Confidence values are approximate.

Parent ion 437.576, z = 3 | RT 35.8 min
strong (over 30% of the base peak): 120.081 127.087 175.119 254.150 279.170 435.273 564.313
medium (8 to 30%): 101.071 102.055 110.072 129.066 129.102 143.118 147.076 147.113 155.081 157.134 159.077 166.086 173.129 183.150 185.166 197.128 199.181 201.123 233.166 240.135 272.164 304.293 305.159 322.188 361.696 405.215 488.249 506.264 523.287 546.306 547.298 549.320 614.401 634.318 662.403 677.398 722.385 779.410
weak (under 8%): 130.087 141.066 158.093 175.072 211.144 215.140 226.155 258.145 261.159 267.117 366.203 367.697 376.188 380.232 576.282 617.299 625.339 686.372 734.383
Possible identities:
#1 KEFTQLEIFR: 99%
PTMs: none | Calculated monoisotopic mass: 1309.7030 Da | Backbone bonds with an ion: 8 of 9 | From protein: Eukaryotic translation initiation factor 3 subunit B (TGGT1_222860, A0A125YS98) | Position in protein: 465-474 | Organism: Toxoplasma gondii | Residues whose order the peaks leave open: K1-E2
Peak assignments: 175.119: y1, 322.188: y2, 435.273: y3, 564.313: y4, 677.398: y5, 258.145: b2, 405.215: b3, 506.264: b4, 634.318: b5, 158.093: y1-NH3, 305.159: y2-NH3, 546.306: y4-H2O, 240.135: b2-H2O, 488.249: b4-H2O, 617.299: b5-NH3, 101.071: Q immonium, 102.055: E immonium, 120.081: F immonium

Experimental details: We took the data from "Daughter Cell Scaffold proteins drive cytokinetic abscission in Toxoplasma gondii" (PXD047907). Taxonomy: Toxoplasma gondii GT1. Experimental condition: material: tachyzoites. Proteins were subjected to digestion with trypsin. The mass spectrometer was Q Exactive.